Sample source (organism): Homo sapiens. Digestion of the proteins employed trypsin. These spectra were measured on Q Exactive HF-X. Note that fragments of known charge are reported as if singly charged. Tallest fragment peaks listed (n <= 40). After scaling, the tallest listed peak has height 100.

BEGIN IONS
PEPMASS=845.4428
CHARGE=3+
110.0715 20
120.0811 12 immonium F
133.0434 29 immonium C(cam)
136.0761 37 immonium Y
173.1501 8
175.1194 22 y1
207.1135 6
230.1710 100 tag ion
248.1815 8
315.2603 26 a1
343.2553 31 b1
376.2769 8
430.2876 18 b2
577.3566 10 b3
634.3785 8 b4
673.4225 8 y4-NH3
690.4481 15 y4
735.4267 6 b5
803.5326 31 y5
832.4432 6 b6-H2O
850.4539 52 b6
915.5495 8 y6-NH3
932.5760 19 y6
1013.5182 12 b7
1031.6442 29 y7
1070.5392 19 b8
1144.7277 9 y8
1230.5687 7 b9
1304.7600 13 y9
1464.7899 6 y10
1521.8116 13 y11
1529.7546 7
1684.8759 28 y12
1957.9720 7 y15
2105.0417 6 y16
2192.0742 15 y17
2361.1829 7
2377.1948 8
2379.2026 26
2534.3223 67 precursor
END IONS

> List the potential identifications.
(tmt)-ISFGTDYGC(cam)C(cam)IVELGK(tmt)TR - 0.99

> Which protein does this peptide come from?
Exosome complex component RRP45 (EXOSC9, Q06265), residues 37 to 54.

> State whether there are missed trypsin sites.
Yes: after K16 (1 in all).